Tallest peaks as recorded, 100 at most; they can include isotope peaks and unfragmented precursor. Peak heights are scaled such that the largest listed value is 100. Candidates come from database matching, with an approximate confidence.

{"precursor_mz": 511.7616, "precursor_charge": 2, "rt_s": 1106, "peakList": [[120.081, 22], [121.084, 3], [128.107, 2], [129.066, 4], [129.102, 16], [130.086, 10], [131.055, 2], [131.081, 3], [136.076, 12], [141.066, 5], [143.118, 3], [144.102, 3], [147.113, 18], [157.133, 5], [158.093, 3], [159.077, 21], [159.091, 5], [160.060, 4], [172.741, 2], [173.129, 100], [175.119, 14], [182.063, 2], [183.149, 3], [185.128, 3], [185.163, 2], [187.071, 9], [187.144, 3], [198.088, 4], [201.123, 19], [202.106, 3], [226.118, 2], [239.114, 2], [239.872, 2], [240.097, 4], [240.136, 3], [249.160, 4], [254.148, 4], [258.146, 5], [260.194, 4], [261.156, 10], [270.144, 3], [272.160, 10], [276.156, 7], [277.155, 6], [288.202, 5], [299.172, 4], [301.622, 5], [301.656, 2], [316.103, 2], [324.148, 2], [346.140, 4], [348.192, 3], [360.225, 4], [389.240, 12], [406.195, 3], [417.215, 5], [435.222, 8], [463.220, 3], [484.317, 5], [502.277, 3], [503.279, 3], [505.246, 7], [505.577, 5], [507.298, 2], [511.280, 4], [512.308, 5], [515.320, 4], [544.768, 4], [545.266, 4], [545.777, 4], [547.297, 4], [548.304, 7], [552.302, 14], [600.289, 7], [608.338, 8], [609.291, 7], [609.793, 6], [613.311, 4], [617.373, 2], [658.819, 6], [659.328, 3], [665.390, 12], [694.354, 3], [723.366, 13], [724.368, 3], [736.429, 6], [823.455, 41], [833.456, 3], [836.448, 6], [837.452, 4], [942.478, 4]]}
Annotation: 120.081 = immonium F | 121.084 = immonium F iso1 | 129.102 = y1-H2O | 130.086 = y1-NH3 | 147.113 = y1 | 159.077 = a2 | 187.071 = b2 | 254.148 = y4++ | 261.156 = y2 | 272.160 = a3 | 348.192 = internal-TFV | 360.225 = y3 | 463.220 = internal-DTFV | 507.298 = y4 | 608.338 = y5 | 723.366 = y6 | 724.368 = y6 iso1 | 836.448 = y7 | 837.452 = y7 iso1
Suggested sequence: DALDTFVNK
Confidence: very high, 99%
Formula: C45H71N11O16; Calculated monoisotopic mass: 1021.5080 Da; Matched intensity: 26%; Cleavages seen: 7 of 8; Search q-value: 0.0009; Order taken from the database: D1-A2

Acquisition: The sample was digested using trypsin. These are HCD spectra acquired on Q Exactive HF.